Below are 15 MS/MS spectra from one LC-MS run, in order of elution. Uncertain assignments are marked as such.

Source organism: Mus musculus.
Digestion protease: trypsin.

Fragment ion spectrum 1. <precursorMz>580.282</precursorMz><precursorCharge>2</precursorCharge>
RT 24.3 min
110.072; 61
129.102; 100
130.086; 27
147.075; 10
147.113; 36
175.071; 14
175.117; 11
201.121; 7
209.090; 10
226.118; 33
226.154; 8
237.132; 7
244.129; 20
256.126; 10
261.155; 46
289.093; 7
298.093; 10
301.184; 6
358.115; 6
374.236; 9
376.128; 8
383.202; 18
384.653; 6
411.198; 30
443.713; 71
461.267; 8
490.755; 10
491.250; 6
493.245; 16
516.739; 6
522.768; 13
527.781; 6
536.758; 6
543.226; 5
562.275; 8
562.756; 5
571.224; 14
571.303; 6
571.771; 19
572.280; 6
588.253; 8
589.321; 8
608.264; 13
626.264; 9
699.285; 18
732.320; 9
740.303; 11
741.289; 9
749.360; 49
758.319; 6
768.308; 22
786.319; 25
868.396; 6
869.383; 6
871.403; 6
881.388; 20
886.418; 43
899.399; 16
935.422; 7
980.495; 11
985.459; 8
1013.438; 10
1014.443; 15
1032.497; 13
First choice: SSVHC[Carbamidomethyl]QSLNK
Certainty: 99%
PTMs: carbamidomethylation on C5
Observed mass: 1158.549 Da
Annotated peaks: [(110.07, "H immonium"), (129.10, "y1-H2O"), (130.09, "y1-NH3"), (147.08, "a2"), (147.11, "y1"), (175.07, "b2"), (201.12, "int SL"), (237.13, "int VH"), (244.13, "y2-NH3"), (256.13, "b3-H2O"), (261.16, "y2"), (289.09, "int C[Carbamidomethyl]Q"), (298.09, "int HC[Carbamidomethyl]"), (358.12, "int C[Carbamidomethyl]QS-H2O"), (374.24, "y3"), (376.13, "int C[Carbamidomethyl]QS"), (383.20, "a4"), (384.65, "b7-H2O++"), (411.20, "b4"), (443.71, "y7++"), (461.27, "y4"), (493.25, "y8++"), (536.76, "y9++"), (571.22, "b5"), (571.77, "precursor-NH3++"), (589.32, "y5"), (699.29, "b6"), (732.32, "y6-NH3"), (749.36, "y6"), (758.32, "a7"), (768.31, "b7-H2O"), (786.32, "b7"), (868.40, "y7-H2O"), (869.38, "y7-NH3"), (871.40, "a8"), (881.39, "b8-H2O"), (886.42, "y7"), (899.40, "b8"), (1013.44, "b9")]

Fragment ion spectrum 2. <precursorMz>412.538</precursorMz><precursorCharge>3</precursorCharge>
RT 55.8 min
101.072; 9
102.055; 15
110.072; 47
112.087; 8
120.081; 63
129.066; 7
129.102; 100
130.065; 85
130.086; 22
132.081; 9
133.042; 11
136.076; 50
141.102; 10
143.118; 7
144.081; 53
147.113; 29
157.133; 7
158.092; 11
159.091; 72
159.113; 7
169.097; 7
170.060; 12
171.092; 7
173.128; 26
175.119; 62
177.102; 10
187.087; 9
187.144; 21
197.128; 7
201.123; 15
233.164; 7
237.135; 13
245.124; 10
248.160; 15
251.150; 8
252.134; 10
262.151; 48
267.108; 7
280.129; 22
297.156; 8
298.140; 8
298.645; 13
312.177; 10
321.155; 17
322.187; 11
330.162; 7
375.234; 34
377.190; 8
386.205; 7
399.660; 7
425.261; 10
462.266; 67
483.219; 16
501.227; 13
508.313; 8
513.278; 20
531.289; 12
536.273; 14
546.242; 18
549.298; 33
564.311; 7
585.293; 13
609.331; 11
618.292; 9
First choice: EK[Carbamidomethyl]ADWSSLSR
Certainty: 45%
Lower-ranked matches: [Carbamidomethyl]-EKADWSSLSR (20%); E[Carbamidomethyl]KADWSSLSR (10%); none of these (25%)
Positional isomers that this scan does not fully resolve.
Observed mass: 1234.592 Da
Annotated peaks (first sequence): [(102.06, "a1"), (112.09, "R-NH3 immonium"), (158.09, "y1-NH3"), (159.09, "W immonium"), (175.12, "y1"), (245.12, "y2-NH3"), (262.15, "y2"), (297.16, "b2-H2O"), (298.14, "b2-NH3"), (375.23, "y3"), (386.21, "b3"), (462.27, "y4"), (483.22, "b4-H2O"), (501.23, "b4"), (531.29, "y5-H2O"), (549.30, "y5")]

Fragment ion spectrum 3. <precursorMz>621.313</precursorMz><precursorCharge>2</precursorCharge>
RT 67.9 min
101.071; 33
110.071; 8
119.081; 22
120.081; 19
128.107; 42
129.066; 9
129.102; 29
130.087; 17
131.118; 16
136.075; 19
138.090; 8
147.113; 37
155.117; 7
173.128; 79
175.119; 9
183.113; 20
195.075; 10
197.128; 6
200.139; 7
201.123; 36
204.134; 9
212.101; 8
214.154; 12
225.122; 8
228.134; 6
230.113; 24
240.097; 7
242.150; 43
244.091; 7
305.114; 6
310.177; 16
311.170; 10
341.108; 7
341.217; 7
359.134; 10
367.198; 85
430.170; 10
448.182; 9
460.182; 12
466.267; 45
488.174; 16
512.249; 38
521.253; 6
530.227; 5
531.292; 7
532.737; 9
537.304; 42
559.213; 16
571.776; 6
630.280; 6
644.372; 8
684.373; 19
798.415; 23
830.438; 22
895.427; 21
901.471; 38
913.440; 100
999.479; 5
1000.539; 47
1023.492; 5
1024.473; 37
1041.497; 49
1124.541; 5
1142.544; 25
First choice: VTQS[Formyl]NFAVGYK
Certainty: 90%
PTMs: formylation on S4
Observed mass: 1240.611 Da
Annotated peaks: [(101.07, "Q immonium"), (120.08, "F immonium"), (129.10, "y1-H2O"), (130.09, "y1-NH3"), (136.08, "Y immonium"), (147.11, "y1"), (173.13, "a2"), (183.11, "b2-H2O"), (201.12, "b2"), (212.10, "int TQ-H2O"), (228.13, "int AVG"), (230.11, "int TQ"), (244.09, "int QS[Formyl]"), (310.18, "y2"), (311.17, "b3-H2O"), (367.20, "y3"), (448.18, "int S[Formyl]NFA"), (466.27, "y4"), (512.25, "y9-H2O++"), (521.25, "y9++"), (537.30, "y5"), (571.78, "y10++"), (684.37, "y6"), (798.42, "y7"), (895.43, "y8-H2O"), (913.44, "y8"), (1023.49, "y9-H2O"), (1024.47, "y9-NH3"), (1041.50, "y9"), (1124.54, "y10-H2O"), (1142.54, "y10")]

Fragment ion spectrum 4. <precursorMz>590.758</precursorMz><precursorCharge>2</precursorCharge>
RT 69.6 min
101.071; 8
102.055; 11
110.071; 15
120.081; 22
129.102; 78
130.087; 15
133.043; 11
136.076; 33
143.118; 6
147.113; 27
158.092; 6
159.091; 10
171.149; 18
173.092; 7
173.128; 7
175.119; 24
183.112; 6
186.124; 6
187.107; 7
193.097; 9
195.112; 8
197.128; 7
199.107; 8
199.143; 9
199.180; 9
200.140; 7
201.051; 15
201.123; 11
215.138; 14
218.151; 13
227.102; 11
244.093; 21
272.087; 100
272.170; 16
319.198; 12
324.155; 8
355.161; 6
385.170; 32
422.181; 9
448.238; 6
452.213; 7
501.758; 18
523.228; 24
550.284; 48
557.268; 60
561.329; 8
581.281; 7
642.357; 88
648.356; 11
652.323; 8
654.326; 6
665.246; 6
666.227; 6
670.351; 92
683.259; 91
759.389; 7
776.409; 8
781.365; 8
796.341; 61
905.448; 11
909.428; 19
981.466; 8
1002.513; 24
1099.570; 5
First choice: [Formyl]-DGALIC[Carbamidomethyl]TSC[Carbamidomethyl]R
Certainty: 85%
Lower-ranked matches: none of these (15%)
PTMs: formylation on the N-terminus, carbamidomethylation on C6 and carbamidomethylation on C9
Observed mass: 1179.501 Da
Annotated peaks: [(133.04, "C(cam) immonium"), (158.09, "y1-NH3"), (175.12, "y1"), (201.05, "b2"), (244.09, "a3"), (272.09, "b3"), (385.17, "b4"), (422.18, "y3"), (523.23, "y4"), (665.25, "y5-H2O"), (666.23, "y5-NH3"), (683.26, "y5"), (796.34, "y6"), (909.43, "y7")]

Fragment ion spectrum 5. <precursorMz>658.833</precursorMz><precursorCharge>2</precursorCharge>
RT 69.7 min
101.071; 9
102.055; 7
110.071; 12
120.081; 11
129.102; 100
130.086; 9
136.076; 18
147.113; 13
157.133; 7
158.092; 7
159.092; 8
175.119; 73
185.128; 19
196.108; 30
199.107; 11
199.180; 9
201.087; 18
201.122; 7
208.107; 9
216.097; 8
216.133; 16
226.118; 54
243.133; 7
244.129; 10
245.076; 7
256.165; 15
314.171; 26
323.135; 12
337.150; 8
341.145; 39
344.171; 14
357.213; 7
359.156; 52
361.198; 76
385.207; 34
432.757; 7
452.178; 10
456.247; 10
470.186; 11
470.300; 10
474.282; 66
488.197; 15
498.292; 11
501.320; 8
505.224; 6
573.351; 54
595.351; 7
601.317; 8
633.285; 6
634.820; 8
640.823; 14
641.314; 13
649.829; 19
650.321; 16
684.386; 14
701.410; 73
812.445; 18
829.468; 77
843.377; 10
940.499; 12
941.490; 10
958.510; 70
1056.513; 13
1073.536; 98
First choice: [Formyl]-SKDEQQVIWR
Certainty: 90%
PTMs: formylation on the N-terminus
Observed mass: 1315.651 Da
Annotated peaks: [(101.07, "Q immonium"), (102.06, "E immonium"), (158.09, "y1-NH3"), (159.09, "W immonium"), (175.12, "y1"), (216.13, "a2"), (226.12, "b2-H2O"), (244.13, "b2"), (245.08, "int DE"), (341.15, "b3-H2O"), (344.17, "y2-NH3"), (359.16, "b3"), (361.20, "y2"), (470.19, "b4-H2O"), (474.28, "y3"), (488.20, "b4"), (573.35, "y4"), (601.32, "y9++"), (649.83, "precursor-H2O++"), (650.32, "precursor-NH3++"), (684.39, "y5-NH3"), (701.41, "y5"), (812.45, "y6-NH3"), (829.47, "y6"), (843.38, "b7"), (940.50, "y7-H2O"), (941.49, "y7-NH3"), (958.51, "y7"), (1056.51, "y8-NH3"), (1073.54, "y8")]

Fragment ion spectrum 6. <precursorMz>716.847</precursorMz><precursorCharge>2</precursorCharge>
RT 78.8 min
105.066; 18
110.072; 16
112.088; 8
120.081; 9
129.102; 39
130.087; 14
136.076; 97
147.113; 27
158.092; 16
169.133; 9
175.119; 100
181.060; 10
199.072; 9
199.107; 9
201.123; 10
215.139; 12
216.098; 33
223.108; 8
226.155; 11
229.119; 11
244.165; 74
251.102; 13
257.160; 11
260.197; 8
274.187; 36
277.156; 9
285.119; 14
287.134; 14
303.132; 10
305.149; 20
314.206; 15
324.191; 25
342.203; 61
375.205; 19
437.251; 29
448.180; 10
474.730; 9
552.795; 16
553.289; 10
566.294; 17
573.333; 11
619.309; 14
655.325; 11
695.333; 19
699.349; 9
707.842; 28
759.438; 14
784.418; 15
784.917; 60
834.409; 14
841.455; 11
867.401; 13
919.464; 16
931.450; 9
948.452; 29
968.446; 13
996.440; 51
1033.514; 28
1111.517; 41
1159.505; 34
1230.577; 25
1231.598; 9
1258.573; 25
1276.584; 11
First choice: [Formyl]-YIYNREEYVR
Certainty: 85%
Lower-ranked matches: none of these (15%)
PTMs: formylation on the N-terminus
Observed mass: 1431.679 Da
Annotated peaks: [(112.09, "R-NH3 immonium"), (136.08, "Y immonium"), (158.09, "y1-NH3"), (175.12, "y1"), (257.16, "y2-NH3"), (274.19, "y2"), (277.16, "a2"), (305.15, "b2"), (437.25, "y3"), (474.73, "y7-NH3++"), (566.29, "y4"), (695.33, "y5"), (707.84, "precursor-H2O++"), (834.41, "y6-NH3"), (867.40, "b6"), (948.45, "y7-NH3"), (968.45, "a7"), (996.44, "b7"), (1111.52, "y8-NH3"), (1159.51, "b8"), (1230.58, "a9"), (1258.57, "b9")]

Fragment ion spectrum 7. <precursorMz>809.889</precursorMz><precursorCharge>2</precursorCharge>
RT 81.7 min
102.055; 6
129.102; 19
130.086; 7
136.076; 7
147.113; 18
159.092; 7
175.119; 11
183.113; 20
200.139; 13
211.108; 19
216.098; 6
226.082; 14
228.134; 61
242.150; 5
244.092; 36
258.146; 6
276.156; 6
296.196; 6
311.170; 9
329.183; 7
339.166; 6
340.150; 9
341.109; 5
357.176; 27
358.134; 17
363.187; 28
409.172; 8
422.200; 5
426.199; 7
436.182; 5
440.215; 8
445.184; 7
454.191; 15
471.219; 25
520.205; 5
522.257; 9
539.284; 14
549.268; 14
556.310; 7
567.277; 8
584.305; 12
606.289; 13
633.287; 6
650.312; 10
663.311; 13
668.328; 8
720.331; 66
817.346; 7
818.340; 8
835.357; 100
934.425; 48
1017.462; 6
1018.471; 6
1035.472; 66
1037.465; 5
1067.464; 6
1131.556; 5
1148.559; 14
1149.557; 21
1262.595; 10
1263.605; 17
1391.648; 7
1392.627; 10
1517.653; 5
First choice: LNENLTVN[Deamidated]GGGWSEK
Certainty: 99%
PTMs: deamidation on N8
Observed mass: 1617.763 Da
Annotated peaks: [(102.06, "E immonium"), (129.10, "y1-H2O"), (130.09, "y1-NH3"), (147.11, "y1"), (159.09, "W immonium"), (200.14, "a2"), (211.11, "b2-NH3"), (216.10, "int NE-CO"), (226.08, "int NE-H2O"), (228.13, "b2"), (244.09, "int NE"), (258.15, "y2-H2O"), (276.16, "y2"), (329.18, "a3"), (339.17, "b3-H2O"), (340.15, "b3-NH3"), (357.18, "b3"), (358.13, "int NEN"), (363.19, "y3"), (454.19, "b4-NH3"), (471.22, "b4"), (549.27, "y4"), (556.31, "a5"), (567.28, "b5-NH3"), (584.31, "b5"), (606.29, "y5"), (663.31, "y6"), (668.33, "b6-NH3"), (720.33, "y7"), (817.35, "y8-H2O"), (835.36, "y8"), (934.43, "y9"), (1017.46, "y10-H2O"), (1018.47, "y10-H2O iso1"), (1035.47, "y10"), (1148.56, "y11"), (1262.60, "y12"), (1391.65, "y13")]

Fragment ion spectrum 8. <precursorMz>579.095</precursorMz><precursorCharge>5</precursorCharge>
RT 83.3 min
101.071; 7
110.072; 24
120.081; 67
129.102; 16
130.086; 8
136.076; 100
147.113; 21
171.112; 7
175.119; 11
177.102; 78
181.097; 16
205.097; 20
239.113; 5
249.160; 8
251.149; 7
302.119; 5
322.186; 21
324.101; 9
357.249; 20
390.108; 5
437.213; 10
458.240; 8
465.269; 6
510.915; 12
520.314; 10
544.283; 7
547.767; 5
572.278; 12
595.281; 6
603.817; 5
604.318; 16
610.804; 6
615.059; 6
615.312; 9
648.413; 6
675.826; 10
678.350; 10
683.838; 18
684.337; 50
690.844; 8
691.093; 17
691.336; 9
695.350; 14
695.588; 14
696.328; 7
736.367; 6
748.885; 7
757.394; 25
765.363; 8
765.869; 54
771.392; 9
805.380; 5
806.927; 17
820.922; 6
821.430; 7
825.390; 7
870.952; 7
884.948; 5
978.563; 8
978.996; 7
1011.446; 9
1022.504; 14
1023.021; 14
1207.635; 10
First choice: LGYTHLYSS[Formyl]TQVSVRPLQHTQYER
Certainty: 35%
Lower-ranked matches: none of these (65%)
Observed mass: 2890.439 Da
Annotated peaks: [(101.07, "Q immonium"), (110.07, "H immonium"), (136.08, "Y immonium"), (171.11, "b2"), (175.12, "y1"), (544.28, "a5"), (572.28, "b5"), (595.28, "y4"), (696.33, "y5"), (736.37, "y18+++"), (748.89, "y12-NH3++"), (757.39, "y12++"), (806.93, "y13++"), (870.95, "y14++"), (979.00, "y16++"), (1022.50, "y17++")]

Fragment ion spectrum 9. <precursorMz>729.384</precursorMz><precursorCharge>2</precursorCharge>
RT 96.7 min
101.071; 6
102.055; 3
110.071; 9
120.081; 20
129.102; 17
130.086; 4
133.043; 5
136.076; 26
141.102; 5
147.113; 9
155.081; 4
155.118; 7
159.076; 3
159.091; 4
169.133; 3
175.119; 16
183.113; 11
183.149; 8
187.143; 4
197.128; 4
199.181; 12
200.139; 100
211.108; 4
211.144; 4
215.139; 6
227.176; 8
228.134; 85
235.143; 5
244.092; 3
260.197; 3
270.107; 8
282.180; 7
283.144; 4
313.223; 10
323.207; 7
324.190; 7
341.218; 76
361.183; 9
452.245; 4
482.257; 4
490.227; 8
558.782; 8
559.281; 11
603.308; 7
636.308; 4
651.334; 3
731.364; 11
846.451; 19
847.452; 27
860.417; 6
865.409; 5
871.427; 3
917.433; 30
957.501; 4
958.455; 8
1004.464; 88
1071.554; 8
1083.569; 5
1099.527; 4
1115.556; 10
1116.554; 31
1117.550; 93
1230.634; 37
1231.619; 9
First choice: NLLLSGEQLEAS[Formyl]R
Certainty: 90%
PTMs: formylation on S12
Observed mass: 1456.753 Da
Annotated peaks: [(101.07, "Q immonium"), (102.06, "E immonium"), (175.12, "y1"), (199.18, "int LL-CO"), (200.14, "a2"), (211.11, "b2-NH3"), (227.18, "int LL"), (228.13, "b2"), (313.22, "a3"), (323.21, "b3-H2O"), (324.19, "b3-NH3"), (341.22, "b3"), (361.18, "y3"), (490.23, "y4"), (559.28, "y10++"), (603.31, "y5"), (731.36, "y6"), (860.42, "y7"), (917.43, "y8"), (1004.46, "y9"), (1099.53, "y10-H2O"), (1117.55, "y10"), (1230.63, "y11")]

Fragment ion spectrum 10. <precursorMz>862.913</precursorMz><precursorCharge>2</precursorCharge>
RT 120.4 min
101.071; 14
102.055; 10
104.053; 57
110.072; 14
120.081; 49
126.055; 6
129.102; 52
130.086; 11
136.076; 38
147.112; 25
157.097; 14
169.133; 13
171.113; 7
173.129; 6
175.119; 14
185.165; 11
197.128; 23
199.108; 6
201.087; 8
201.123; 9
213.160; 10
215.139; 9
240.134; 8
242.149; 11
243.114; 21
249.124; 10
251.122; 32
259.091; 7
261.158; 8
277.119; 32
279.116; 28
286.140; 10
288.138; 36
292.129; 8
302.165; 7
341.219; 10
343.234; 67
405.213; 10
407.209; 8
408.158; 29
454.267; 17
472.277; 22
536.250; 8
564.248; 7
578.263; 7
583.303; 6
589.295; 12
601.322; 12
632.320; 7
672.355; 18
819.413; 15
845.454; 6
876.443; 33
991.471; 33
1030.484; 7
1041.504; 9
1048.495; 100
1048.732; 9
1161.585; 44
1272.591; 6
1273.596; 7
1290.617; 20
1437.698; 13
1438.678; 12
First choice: GVMFELGN[Deamidated]GFAEEPVK
Certainty: 99%
PTMs: deamidation on N8
Observed mass: 1723.811 Da
Annotated peaks: [(102.06, "E immonium"), (104.05, "M immonium"), (120.08, "F immonium"), (129.10, "a2"), (130.09, "y1-NH3"), (147.11, "y1"), (157.10, "b2"), (169.13, "int PV-CO"), (171.11, "int LG"), (197.13, "int PV"), (201.09, "int AE"), (249.12, "int FE-CO"), (251.12, "int MF-CO"), (259.09, "int EE"), (277.12, "int FE"), (279.12, "int MF"), (286.14, "int LGN[Deamidated]"), (288.14, "b3"), (343.23, "y3"), (408.16, "int MFE"), (454.27, "y4-H2O"), (472.28, "y4"), (536.25, "a5"), (564.25, "b5"), (583.30, "y5-H2O"), (601.32, "y5"), (672.36, "y6"), (876.44, "y8"), (991.47, "y9"), (1030.48, "y10-H2O"), (1048.50, "y10"), (1161.59, "y11"), (1273.60, "y12-NH3"), (1290.62, "y12"), (1437.70, "y13")]

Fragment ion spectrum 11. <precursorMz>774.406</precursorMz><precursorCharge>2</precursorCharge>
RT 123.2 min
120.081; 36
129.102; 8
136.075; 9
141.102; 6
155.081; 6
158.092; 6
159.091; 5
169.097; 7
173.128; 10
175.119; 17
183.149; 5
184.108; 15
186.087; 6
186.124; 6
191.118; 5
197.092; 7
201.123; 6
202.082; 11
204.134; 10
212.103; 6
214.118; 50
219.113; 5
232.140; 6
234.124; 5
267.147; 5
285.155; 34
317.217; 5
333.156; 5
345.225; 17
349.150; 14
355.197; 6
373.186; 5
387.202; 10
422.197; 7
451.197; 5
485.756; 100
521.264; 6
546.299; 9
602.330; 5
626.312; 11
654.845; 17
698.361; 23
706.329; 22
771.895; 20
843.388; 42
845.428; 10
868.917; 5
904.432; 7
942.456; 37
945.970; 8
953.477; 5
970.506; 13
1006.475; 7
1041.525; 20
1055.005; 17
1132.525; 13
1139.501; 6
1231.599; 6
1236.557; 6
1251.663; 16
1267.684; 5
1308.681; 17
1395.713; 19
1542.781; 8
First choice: [Formyl]-RLGIFGDTEDVLGK
Certainty: 15%
Lower-ranked matches: RLGIFGDT[Formyl]EDVLGK (15%); none of these (70%)
Positional isomers that this scan does not fully resolve.
Observed mass: 1546.797 Da
Annotated peaks (first sequence): [(120.08, "F immonium"), (129.10, "y1-H2O"), (186.12, "y2-H2O"), (204.13, "y2"), (317.22, "y3"), (1132.53, "b10"), (1231.60, "b11")]

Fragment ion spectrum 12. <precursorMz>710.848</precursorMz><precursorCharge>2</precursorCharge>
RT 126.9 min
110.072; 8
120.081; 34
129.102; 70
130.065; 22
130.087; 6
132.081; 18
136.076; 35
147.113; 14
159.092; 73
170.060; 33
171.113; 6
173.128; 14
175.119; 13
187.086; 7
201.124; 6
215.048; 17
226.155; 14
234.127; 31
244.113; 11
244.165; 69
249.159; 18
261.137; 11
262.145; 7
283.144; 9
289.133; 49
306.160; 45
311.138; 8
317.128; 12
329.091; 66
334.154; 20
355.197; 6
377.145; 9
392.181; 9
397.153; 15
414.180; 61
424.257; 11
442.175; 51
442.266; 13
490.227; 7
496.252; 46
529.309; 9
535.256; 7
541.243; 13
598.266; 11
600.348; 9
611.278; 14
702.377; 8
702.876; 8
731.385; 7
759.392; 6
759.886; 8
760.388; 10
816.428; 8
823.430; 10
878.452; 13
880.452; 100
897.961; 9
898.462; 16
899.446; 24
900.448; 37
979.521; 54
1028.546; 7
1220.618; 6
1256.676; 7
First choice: C[Pyro-carbamidomethyl]ANIVGIVDYGTR
Certainty: 75%
Lower-ranked matches: none of these (25%)
Observed mass: 1419.681 Da
Annotated peaks: [(136.08, "Y immonium"), (175.12, "y1"), (215.05, "b2"), (329.09, "b3"), (414.18, "a4"), (442.18, "b4"), (496.25, "y4"), (541.24, "b5"), (598.27, "b6"), (611.28, "y5"), (823.43, "y7"), (880.45, "y8"), (979.52, "y9")]

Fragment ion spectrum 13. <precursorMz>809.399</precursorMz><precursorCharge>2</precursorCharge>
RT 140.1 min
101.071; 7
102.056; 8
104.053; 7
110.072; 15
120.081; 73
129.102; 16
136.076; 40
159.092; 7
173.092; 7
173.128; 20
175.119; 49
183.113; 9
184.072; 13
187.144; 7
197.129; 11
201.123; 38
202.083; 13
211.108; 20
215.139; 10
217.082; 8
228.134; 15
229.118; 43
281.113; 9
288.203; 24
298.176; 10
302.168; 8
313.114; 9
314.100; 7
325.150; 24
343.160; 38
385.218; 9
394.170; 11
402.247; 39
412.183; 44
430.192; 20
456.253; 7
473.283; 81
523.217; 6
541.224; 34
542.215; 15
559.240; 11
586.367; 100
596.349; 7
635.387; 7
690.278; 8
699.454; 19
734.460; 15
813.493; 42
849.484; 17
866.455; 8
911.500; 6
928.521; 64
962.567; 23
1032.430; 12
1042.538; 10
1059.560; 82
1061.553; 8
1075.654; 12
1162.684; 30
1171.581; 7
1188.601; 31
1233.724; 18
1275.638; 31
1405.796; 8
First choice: [Formyl]-SLNSEMDNILANLR
Certainty: 75%
Lower-ranked matches: S[Formyl]LNSEMDNILANLR (10%); none of these (15%)
Positional isomers that this scan does not fully resolve.
Observed mass: 1616.783 Da
Annotated peaks (first sequence): [(102.06, "E immonium"), (104.05, "M immonium"), (175.12, "y1"), (184.07, "int NS-H2O"), (201.12, "a2"), (202.08, "int NS"), (211.11, "b2-H2O"), (217.08, "int SE"), (228.13, "int LN"), (229.12, "b2"), (288.20, "y2"), (325.15, "b3-H2O"), (343.16, "b3"), (385.22, "y3-NH3"), (402.25, "y3"), (412.18, "b4-H2O"), (430.19, "b4"), (456.25, "y4-NH3"), (473.28, "y4"), (541.22, "b5-H2O"), (542.22, "b5-NH3"), (559.24, "b5"), (586.37, "y5"), (690.28, "b6"), (699.45, "y6"), (813.49, "y7"), (911.50, "y8-NH3"), (928.52, "y8"), (1032.43, "b9"), (1042.54, "y9-NH3"), (1059.56, "y9"), (1171.58, "y10-NH3"), (1188.60, "y10"), (1275.64, "y11")]

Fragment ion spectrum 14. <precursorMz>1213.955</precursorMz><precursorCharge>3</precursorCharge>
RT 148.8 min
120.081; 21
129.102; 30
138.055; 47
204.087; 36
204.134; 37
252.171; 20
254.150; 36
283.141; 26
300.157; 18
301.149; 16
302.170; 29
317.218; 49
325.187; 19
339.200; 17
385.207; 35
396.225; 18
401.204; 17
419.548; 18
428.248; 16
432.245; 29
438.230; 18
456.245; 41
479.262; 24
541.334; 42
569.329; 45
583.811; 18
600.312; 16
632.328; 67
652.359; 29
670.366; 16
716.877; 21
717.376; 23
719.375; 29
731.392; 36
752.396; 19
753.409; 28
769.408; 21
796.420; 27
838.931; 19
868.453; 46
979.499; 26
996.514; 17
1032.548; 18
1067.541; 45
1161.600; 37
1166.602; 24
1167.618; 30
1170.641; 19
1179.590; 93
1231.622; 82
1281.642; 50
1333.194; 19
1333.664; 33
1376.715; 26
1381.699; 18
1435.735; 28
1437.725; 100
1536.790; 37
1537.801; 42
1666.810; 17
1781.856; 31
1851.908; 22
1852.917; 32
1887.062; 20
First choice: [Formyl]-KLDALTTGFGFPVGAATLADEVGVDVAQHVAEDLGK
Certainty: 90%
PTMs: formylation on the N-terminus
Observed mass: 3638.843 Da
Annotated peaks: [(120.08, "F immonium"), (129.10, "a1"), (204.13, "y2"), (252.17, "b2-H2O"), (254.15, "int PVG"), (300.16, "int LDA"), (301.15, "int GAAT"), (317.22, "y3"), (325.19, "int PVGA"), (385.21, "b3"), (396.23, "int PVGAA"), (401.20, "int DALT"), (428.25, "a4"), (432.25, "y4"), (438.23, "b4-H2O"), (456.25, "b4"), (479.26, "b9-H2O++"), (541.33, "a5"), (569.33, "b5"), (583.81, "y11++"), (632.33, "y6"), (652.36, "b6-H2O"), (716.88, "b14++"), (717.38, "b14++ iso1"), (719.38, "y14++"), (731.39, "y7"), (752.40, "b15++"), (753.41, "b7-H2O"), (868.45, "y8"), (996.51, "y9"), (1032.55, "b10"), (1067.54, "y10"), (1161.60, "b11-H2O"), (1166.60, "y11"), (1179.59, "b11"), (1281.64, "y12"), (1333.19, "y27++"), (1437.73, "y14"), (1536.79, "y15"), (1537.80, "y15 iso1"), (1851.91, "y18"), (1852.92, "y18 iso1")]

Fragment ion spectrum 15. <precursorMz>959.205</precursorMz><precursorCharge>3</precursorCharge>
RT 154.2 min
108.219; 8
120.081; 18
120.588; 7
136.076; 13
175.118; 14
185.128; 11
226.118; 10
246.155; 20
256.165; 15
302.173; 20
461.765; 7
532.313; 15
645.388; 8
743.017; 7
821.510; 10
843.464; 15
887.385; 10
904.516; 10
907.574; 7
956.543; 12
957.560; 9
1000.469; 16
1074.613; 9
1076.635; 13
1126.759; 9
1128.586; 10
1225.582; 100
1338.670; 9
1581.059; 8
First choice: IAALYLPLVGIILDALPQLYDFTDAR picked at isotope +1
Certainty: 90%
PTMs: none
Observed mass: 2874.593 Da (M+1 peak)
Annotated peaks: [(120.08, "F immonium"), (136.08, "Y immonium"), (175.12, "y1"), (185.13, "b2"), (226.12, "int PQ"), (246.16, "y2"), (256.17, "b3"), (532.31, "b5"), (645.39, "b6"), (887.39, "y7"), (1000.47, "y8"), (1225.58, "y10"), (1338.67, "y11")]